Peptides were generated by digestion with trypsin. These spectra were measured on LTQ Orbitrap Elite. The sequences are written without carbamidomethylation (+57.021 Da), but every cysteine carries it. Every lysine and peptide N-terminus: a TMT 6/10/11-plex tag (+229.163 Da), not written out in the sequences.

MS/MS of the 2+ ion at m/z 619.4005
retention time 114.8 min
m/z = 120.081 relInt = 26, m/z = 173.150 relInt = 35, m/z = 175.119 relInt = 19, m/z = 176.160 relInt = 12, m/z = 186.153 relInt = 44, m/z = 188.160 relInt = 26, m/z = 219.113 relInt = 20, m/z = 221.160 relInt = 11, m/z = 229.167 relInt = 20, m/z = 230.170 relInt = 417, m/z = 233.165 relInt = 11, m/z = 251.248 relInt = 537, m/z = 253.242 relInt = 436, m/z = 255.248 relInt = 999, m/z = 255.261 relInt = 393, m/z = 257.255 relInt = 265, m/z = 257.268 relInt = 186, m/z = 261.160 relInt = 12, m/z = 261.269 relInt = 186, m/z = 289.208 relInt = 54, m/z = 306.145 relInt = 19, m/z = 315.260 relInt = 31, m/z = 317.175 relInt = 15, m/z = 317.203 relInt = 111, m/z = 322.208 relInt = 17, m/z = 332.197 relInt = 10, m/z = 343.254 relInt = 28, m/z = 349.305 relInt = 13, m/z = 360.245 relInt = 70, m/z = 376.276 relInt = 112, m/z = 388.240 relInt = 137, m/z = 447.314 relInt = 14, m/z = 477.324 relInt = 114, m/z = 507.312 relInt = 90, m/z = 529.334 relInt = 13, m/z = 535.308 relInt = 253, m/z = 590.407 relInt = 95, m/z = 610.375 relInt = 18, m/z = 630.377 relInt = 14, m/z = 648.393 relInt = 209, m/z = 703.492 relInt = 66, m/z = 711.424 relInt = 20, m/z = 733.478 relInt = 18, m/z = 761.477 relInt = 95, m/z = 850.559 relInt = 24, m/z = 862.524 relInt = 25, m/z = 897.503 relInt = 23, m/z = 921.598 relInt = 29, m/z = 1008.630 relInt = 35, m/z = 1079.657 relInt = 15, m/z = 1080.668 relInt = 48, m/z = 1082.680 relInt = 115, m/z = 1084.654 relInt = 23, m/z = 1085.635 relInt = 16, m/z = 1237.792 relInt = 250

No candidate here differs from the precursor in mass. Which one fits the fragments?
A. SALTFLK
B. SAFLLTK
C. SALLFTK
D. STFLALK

The peptide is SAFLLTK (B). b and y ions that find a matching peak: 6 for A, 12 for B, 8 for C and 4 for D.

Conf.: 98%
Peak labels: imm F = 120.081; cleaved tag = 230.170; a1 = 289.208; b1 = 317.203; int AFL = 332.197; a2 = 360.245; y1 = 376.276; b2 = 388.240; y2 = 477.324; a3 = 507.312; b3 = 535.308; y3 = 590.407; b4-H2O = 630.377; b4 = 648.393; y4 = 703.492; a5 = 733.478; b5 = 761.477; y5 = 850.559; b6 = 862.524; y6 = 921.598; parent = 1237.792